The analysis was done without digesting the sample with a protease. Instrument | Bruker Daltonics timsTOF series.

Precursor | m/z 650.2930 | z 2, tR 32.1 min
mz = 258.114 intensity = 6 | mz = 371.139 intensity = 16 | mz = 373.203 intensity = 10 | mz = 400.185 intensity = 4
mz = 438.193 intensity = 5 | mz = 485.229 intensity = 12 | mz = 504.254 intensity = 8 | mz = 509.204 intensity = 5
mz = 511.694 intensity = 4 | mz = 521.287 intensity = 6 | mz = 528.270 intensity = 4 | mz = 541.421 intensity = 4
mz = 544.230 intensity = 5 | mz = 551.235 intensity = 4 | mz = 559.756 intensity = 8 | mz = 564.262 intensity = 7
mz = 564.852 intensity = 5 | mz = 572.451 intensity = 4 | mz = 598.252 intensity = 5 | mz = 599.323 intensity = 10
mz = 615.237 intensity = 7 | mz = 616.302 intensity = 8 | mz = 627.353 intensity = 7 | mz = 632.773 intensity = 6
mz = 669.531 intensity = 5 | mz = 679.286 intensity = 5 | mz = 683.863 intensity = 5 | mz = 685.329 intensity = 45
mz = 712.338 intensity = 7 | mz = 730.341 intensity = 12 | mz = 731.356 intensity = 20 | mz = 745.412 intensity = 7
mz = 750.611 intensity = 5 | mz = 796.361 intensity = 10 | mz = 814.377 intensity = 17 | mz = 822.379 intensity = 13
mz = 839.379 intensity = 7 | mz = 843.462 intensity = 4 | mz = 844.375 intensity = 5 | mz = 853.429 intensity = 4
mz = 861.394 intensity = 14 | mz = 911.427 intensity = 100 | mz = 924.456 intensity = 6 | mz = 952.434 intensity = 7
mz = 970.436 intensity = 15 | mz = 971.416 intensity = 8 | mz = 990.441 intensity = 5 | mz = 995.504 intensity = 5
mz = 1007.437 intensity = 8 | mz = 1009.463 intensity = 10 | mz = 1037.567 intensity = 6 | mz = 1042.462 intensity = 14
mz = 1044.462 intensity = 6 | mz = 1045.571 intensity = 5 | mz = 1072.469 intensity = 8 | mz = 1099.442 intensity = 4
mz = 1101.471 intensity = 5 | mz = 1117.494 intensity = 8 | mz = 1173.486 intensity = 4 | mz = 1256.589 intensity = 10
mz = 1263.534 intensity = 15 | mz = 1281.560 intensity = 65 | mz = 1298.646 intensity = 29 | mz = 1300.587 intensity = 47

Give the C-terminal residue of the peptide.
Tyrosine (Y).

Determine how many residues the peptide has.
Residue count: 10.

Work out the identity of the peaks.
258.114  b2
371.139  b3-H2O
485.229  b8-H2O++
504.254  int PKFM
551.235  b9-NH3++
559.756  b9++
599.323  int PEPKF
615.237  b5
685.329  y5
796.361  y6-H2O
814.377  y6
822.379  b7-H2O
911.427  y7
970.436  b8-NH3
1042.462  y8
1101.471  b9-NH3

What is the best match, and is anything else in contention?
QEMPEPKFMY 0.99

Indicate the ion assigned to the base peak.
m/z 911.427 corresponds to y7, i.e. the last 7 residues (PEPKFMY), charge 1+.